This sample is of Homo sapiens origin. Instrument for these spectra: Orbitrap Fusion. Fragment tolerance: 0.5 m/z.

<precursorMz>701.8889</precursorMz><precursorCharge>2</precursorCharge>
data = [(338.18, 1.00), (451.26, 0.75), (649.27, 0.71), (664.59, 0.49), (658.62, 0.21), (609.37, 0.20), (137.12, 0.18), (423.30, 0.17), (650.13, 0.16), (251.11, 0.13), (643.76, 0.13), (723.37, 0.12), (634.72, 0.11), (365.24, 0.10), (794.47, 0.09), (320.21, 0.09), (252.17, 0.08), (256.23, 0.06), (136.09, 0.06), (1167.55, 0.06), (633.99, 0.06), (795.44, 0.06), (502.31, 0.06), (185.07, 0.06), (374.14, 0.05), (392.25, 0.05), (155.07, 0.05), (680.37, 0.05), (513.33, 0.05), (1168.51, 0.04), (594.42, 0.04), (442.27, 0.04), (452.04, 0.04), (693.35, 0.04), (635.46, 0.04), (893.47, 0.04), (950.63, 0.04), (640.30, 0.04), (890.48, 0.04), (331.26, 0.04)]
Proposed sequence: no confident match
Precursor neutral mass: 1401.763 Da